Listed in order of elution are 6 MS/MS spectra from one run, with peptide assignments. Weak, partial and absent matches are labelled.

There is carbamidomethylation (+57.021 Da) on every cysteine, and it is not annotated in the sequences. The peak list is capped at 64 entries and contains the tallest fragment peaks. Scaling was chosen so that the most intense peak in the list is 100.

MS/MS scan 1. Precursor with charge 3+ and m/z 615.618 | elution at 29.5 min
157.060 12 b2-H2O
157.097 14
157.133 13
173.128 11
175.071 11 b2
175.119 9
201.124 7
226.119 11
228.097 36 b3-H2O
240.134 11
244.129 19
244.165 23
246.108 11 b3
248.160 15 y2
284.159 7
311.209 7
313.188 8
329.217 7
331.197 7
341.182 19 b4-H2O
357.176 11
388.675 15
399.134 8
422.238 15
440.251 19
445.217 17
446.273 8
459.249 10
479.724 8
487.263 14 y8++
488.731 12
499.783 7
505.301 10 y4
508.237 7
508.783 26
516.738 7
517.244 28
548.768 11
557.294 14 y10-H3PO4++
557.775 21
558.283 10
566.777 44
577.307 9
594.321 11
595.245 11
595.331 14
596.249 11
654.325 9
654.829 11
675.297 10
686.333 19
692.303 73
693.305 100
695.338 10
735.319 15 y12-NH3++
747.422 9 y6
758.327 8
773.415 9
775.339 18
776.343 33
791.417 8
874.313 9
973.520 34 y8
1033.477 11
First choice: SSAIQM(ox)GT(ph)PELEKETK
Est. probability: 90%

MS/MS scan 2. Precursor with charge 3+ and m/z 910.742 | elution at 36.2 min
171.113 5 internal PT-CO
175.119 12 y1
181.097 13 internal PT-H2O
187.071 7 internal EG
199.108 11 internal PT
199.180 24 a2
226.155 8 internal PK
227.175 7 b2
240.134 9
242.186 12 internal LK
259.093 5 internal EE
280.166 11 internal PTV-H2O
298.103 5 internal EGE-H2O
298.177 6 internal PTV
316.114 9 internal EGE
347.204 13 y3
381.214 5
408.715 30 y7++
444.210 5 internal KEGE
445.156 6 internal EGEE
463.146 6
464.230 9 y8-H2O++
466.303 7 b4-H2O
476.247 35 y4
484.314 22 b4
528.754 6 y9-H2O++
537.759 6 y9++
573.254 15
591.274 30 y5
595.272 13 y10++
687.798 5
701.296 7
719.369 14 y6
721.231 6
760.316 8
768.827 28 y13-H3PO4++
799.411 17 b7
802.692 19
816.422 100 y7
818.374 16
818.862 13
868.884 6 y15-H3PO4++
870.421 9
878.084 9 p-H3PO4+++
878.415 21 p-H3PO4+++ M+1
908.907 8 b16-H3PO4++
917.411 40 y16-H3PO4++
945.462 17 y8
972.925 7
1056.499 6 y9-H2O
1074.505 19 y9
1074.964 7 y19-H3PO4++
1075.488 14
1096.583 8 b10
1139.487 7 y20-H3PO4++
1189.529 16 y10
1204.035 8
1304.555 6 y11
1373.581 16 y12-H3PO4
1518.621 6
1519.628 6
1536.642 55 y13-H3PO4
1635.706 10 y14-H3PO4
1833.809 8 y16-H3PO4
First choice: LLKEGEEPTVYS(ph)DDEEPKDETAR
Est. probability: 99%

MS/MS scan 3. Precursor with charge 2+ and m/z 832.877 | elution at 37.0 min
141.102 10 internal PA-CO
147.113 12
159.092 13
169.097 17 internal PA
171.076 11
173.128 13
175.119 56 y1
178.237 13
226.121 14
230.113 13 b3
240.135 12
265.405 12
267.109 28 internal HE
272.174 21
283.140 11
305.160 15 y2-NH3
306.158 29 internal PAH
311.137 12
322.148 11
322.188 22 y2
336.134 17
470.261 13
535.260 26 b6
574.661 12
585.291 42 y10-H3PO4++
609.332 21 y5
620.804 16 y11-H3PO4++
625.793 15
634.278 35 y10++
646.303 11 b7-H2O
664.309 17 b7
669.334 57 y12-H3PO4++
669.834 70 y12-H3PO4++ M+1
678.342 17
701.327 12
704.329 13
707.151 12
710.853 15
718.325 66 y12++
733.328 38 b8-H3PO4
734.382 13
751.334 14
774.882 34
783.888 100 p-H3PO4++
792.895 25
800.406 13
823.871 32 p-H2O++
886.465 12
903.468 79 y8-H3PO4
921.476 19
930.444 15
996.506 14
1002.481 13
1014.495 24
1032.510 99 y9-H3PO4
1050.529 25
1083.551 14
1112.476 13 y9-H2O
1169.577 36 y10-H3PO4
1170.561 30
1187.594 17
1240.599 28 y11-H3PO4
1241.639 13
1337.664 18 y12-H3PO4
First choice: AGTPAHES(ph)PQSSIFR
Est. probability: 80%
Alternative assignments: AGTPAHESPQS(ph)SIFR - 10%; AGTPAHESPQSS(ph)IFR - 5%
Localization is not certain.

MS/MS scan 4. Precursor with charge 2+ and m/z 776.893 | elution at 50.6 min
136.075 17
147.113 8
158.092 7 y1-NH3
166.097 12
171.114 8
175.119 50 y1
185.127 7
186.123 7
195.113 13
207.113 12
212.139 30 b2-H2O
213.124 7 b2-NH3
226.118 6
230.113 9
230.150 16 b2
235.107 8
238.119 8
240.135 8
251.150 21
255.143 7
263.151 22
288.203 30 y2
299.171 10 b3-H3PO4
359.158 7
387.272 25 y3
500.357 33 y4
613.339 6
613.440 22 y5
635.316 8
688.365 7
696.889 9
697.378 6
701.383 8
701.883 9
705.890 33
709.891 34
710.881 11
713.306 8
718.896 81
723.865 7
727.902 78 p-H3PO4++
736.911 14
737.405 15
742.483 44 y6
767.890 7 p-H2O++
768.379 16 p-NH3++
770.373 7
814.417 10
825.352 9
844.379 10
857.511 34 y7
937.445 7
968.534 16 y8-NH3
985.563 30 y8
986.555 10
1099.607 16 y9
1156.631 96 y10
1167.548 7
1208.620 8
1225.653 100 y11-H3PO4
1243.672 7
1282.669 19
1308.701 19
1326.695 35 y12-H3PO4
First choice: KTS(ph)GNQDEILVIR
Est. probability: 98%

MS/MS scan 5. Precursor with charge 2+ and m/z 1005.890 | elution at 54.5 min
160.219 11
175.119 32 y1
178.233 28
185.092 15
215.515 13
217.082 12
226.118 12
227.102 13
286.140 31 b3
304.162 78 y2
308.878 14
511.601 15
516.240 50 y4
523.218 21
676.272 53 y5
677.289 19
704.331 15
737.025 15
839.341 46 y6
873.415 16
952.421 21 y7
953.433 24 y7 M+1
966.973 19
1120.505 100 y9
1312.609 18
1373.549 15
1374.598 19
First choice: GDIYCS(ph)DPALYCPDER
Est. probability: 85%
Alternative assignments: GDIY(ph)CSDPALYCPDER - 15%
Localization is not certain.

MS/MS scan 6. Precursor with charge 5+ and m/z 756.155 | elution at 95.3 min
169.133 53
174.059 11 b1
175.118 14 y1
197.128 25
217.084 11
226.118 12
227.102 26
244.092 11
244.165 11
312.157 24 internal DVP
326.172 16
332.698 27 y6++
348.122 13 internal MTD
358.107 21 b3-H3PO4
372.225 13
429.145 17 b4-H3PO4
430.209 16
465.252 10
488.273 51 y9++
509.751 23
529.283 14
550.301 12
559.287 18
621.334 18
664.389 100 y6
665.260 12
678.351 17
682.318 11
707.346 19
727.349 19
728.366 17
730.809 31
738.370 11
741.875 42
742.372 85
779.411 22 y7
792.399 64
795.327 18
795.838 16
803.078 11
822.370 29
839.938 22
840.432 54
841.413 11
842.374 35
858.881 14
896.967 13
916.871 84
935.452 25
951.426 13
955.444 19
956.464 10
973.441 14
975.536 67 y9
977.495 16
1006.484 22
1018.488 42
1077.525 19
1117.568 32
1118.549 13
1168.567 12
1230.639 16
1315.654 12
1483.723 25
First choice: (ac)-MDS(ph)ASQDINLNSPNKGVLSDFMTDVPVDPGVVHR
Est. probability: 40%
Alternative assignments: (ac)-MDSASQDINLNS(ph)PNKGVLSDFMTDVPVDPGVVHR - 15%
Localization is not certain.

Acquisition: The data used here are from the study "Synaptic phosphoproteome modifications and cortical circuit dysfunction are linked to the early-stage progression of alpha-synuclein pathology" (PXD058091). Sample source (organism): Mus musculus. Sample details: strain: C57; material: sensorimotor cortex homogenate; treatment: monomeric alpha-synuclein (control); time: 3 months post-injection; extract: phosphopeptide enrichment (PolyMAC). For digestion, trypsin was used. The spectra come from Orbitrap Fusion Lumos, and fragmentation was by HCD.